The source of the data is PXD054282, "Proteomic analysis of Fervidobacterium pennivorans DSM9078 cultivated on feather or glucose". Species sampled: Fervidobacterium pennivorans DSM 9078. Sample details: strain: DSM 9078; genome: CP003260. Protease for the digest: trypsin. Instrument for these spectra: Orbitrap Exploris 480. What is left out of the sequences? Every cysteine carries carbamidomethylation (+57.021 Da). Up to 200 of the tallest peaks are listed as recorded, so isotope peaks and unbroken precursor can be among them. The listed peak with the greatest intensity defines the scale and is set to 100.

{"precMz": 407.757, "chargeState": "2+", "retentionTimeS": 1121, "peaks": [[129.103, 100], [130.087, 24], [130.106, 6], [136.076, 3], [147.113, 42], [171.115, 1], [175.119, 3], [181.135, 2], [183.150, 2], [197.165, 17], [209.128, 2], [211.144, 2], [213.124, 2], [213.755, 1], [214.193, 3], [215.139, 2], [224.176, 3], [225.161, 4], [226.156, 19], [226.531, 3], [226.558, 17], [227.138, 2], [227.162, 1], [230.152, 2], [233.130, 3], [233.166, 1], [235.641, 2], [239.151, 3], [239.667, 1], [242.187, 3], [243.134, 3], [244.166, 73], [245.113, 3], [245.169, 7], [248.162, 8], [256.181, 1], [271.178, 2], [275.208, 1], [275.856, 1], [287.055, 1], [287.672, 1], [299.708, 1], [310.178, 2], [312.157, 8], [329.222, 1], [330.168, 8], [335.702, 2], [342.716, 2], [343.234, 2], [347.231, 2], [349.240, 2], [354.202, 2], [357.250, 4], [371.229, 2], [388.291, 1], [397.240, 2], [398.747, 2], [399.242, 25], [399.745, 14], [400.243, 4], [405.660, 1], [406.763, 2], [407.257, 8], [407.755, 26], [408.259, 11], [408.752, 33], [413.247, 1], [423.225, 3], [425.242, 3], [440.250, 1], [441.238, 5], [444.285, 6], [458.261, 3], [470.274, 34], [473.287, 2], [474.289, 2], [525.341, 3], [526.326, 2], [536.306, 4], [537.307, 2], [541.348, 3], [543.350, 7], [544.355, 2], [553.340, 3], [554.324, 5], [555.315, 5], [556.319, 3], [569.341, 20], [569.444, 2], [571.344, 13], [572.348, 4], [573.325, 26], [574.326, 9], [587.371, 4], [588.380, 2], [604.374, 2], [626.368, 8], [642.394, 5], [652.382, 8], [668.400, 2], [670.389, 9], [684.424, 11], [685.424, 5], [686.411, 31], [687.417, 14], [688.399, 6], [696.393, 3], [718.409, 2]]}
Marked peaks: 129.103 [y1-H2O]; 244.166 [y2]; 147.113 [y1]; 686.411 [y6]; 407.755 [parent++]; 573.325 [y5]; 399.242 [parent-NH3++]; 130.087 [y1-NH3]; 226.156 [y2-H2O]; 687.417 [y6 13C]; 399.745 [parent-NH3++ 13C]; 571.344 [b5]; 408.259 [parent++ 13C]; 574.326 [y5 13C]; 312.157 [int. IES-H2O]; 330.168 [int. IES]; 245.169 [y2 13C]; 543.350 [a5]; 444.285 [y4]; 130.106 [y1-H2O 13C]; 555.315 [y5-H2O]; 554.324 [b5-NH3]; 441.238 [b4-NH3]; 225.161 [b2-NH3]; 357.250 [y3]; 572.348 [b5 13C]; 400.243 [parent-NH3++ 13C2]; 242.187 [b2]; 243.134 [int. IE]; 553.340 [b5-H2O]; 556.319 [y5-H2O 13C]; 214.193 [a2]; 458.261 [b4]; 224.176 [b2-H2O]; 668.400 [b6]; 183.150 [int. LP-CO]; 343.234 [a3]; 215.139 [int. IE-CO]; 354.202 [b3-NH3]; 398.747 [parent-H2O++]; 544.355 [a5 13C]; 211.144 [int. LP]; 371.229 [b3]; 227.138 [y2-NH3]; 440.250 [b4-H2O]
Putative peptide: KIESLPK 0.99
Modifications: none | Formula: C37H67N9O11 | Bonds covered: 6 of 6 | Protein: Metal-dependent carboxypeptidase (Ferpe_0864, H9UBT5) | Protein positions: 177-183 | Protein's organism: Fervidobacterium pennivorans | Precursor neutral mass: 813.499 Da | Order not shown by the fragments: none